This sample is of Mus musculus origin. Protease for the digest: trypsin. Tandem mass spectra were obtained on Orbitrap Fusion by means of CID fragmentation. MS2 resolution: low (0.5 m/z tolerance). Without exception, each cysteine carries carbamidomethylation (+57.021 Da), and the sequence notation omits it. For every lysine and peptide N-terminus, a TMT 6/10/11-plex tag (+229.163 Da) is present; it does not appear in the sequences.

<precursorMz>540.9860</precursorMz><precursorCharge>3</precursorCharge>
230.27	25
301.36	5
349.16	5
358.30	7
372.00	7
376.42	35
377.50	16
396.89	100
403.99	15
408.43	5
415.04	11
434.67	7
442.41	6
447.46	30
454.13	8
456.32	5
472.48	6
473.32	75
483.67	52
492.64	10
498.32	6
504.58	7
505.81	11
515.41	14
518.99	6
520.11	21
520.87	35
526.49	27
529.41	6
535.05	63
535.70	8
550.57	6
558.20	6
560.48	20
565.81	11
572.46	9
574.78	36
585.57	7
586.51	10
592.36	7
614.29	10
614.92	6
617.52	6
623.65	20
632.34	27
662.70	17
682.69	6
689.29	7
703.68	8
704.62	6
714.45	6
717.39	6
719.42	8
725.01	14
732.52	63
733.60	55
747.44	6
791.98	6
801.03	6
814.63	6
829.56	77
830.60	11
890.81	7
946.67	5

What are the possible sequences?
QDLQDLFRK
Match probability: 99%

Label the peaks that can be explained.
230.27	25 unassigned
301.36	5 unassigned
349.16	5 unassigned
358.30	7 unassigned
372.00	7 unassigned
376.42	35 y1
377.50	16 unassigned
396.89	100 y4 2+
403.99	15 unassigned
408.43	5 unassigned
415.04	11 unassigned
434.67	7 unassigned
442.41	6 unassigned
447.46	30 unassigned
454.13	8 unassigned
456.32	5 b2-NH3
472.48	6 unassigned
473.32	75 b2
483.67	52 unassigned
492.64	10 unassigned
498.32	6 unassigned
504.58	7 unassigned
505.81	11 unassigned
515.41	14 y2-NH3
518.99	6 unassigned
520.11	21 unassigned
520.87	35 unassigned
526.49	27 unassigned
529.41	6 unassigned
535.05	63 precursor-H2O 3+
535.70	8 unassigned
550.57	6 unassigned
558.20	6 unassigned
560.48	20 unassigned
565.81	11 unassigned
572.46	9 unassigned
574.78	36 y7 2+
585.57	7 unassigned
586.51	10 b3
592.36	7 unassigned
614.29	10 unassigned
614.92	6 unassigned
617.52	6 unassigned
623.65	20 b8 2+ or y8-H2O 2+
632.34	27 y8 2+
662.70	17 unassigned
682.69	6 unassigned
689.29	7 unassigned
703.68	8 unassigned
704.62	6 unassigned
714.45	6 b4
717.39	6 unassigned
719.42	8 unassigned
725.01	14 unassigned
732.52	63 unassigned
733.60	55 unassigned
747.44	6 unassigned
791.98	6 unassigned
801.03	6 unassigned
814.63	6 unassigned
829.56	77 b5
830.60	11 b5 isotope
890.81	7 unassigned
946.67	5 unassigned

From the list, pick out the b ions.
b2, b3, b4 and b5.